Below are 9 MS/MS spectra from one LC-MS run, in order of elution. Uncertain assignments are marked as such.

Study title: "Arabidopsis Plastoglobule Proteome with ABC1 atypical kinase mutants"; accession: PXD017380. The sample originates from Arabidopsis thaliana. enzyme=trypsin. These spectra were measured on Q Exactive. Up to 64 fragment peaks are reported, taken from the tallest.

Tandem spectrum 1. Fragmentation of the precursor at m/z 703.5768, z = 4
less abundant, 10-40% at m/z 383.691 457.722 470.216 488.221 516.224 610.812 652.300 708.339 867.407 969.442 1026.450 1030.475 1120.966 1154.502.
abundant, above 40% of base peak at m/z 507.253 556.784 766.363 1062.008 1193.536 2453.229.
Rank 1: none found

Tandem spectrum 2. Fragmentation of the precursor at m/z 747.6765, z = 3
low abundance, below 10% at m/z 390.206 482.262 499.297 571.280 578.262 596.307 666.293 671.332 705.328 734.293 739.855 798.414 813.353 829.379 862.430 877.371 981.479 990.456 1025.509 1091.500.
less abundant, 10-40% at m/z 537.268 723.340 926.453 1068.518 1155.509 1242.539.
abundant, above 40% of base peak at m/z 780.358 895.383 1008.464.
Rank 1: GLASGLNGQNSSM[Oxidation]IDGGEFDGAK
Posterior probability: 90%
Peak labels: y_9 895.383, y_8 780.358, y_10 1008.464, y_11 1155.509, y_5 537.268, y_12 1242.539, y_7 723.340, b_12-H2O 1068.518, y_9-H2O 877.371, y_4 390.206, y_7-H2O 705.328, b_11-H2O 981.479, y_10-H2O 990.456, b_6 499.297, y_11++ 578.262, b_9 798.414, b_7-NH3 596.307

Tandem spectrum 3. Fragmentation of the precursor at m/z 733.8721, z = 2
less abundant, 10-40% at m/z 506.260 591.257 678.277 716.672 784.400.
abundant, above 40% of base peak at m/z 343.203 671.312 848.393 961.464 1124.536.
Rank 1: TIQYLIGSGM[Oxidation]DPR
Posterior probability: 90%
Peak labels: b_3 343.203, y_8 848.393, y_10 1124.536, y_7-CH4SO 671.312, y_9 961.464, b_4 506.260, y_6 678.277, y_5 591.257

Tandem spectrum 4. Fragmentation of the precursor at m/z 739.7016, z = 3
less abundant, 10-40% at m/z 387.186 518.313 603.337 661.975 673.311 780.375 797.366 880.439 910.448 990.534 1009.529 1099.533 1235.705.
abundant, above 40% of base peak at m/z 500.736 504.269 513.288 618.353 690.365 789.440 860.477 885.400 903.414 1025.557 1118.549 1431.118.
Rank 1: TEQAKEESPVEEAVSVVEEK
Posterior probability: 90%
Peak labels: y_6 690.365, y_8 860.477, y_7 789.440, b_9++ 500.736, b_8-H2O 885.400, y_4 504.269, b_8 903.414, b_10 1099.533, y_3-H2O 387.186, y_5 603.337

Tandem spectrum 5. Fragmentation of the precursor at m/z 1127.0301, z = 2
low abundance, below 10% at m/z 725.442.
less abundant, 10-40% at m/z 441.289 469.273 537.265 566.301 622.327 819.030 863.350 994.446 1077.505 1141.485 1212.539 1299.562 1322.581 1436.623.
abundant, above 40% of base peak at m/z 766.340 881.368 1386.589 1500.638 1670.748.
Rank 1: GLAGGLNGLNSSAM[Oxidation]IDGGDFDGAK
Posterior probability: 90%
Peak labels: y_15 1500.638, y_14 1386.589, y_17 1670.748, y_8 766.340, y_9 881.368, y_13 1299.562, y_10 994.446, y_12 1212.539, b_8-H2O 622.327, y_11 1141.485, y_9-H2O 863.350, y_5 537.265, b_7-NH3 566.301, b_6 469.273

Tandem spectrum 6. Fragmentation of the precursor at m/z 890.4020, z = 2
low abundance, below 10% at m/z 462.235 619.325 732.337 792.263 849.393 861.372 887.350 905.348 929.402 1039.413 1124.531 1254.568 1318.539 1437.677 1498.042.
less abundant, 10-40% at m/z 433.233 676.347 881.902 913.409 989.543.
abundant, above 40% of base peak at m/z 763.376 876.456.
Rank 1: no peptide assigned

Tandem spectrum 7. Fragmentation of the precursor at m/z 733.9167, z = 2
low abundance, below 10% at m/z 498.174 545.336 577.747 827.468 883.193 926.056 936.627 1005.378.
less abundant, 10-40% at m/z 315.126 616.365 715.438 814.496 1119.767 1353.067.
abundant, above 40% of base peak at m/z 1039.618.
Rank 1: [Gln->pyro-Glu]-QGKLENIVGIPTSK
Posterior probability: 60%
Peak labels: y_8 814.496, y_5 545.336

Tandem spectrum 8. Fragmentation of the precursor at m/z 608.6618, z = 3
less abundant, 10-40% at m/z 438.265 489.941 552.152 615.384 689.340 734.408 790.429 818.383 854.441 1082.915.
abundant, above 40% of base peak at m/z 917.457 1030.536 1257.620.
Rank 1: EGVAPINLIVETEFHR
Posterior probability: 90%
Peak labels: y_7 917.457, y_8 1030.536, y_5 689.340, y_12++ 734.408, y_6 818.383

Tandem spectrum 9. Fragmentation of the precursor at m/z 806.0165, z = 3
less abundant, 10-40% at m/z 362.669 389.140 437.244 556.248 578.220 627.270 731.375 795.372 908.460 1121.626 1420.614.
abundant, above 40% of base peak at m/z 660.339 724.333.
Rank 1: QYNLDNMM[Oxidation]DGFYIAPAFM[Oxidation]DK
Posterior probability: 45%
Lower-ranked matches: QYNLDNM[Oxidation]MDGFYIAPAFM[Oxidation]DK [45%]
Peak labels for the leading candidate: y_6 724.333, y_6-CH4SO 660.339, y_7 795.372, y_6++ 362.669, b_3-NH3 389.140, y_8 908.460, y_4 556.248, y_7-CH4SO 731.375, y_5 627.270